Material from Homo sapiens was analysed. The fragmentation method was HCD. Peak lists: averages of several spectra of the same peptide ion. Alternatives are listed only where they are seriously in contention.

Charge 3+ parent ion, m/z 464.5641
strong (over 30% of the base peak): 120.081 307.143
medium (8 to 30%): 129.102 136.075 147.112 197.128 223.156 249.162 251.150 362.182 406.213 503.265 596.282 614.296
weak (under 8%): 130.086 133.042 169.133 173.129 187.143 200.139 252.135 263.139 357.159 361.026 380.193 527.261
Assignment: HIEFSFQPVC(+57.02)K - confident
PTMs: carbamidomethylation on C10 | Calculated monoisotopic mass: 1390.6704 Da | Intensity explained: 86% | Cleavages seen: 8 of 10 | Protein's organism: Homo sapiens | Residues the ladder does not order: H1-I2, F6-Q7
Annotation: y1 +K = 147.112; y2 +C(+57.02) = 307.143; y3 +V = 406.213; y4 +P = 503.265; y4(2+) = 252.135; b2 +HI = 251.150; b3 +E = 380.193; b4 +F = 527.261; b5 +S = 614.296; y1-H2O = 129.102; y1-NH3 = 130.086; b3-H2O = 362.182; b5-H2O = 596.282; a2 = 223.156; PV-CO internal = 169.133; PV internal = 197.128; PVC(+57.02) internal = 357.159; imm. F = 120.081; imm. C(cam) = 133.042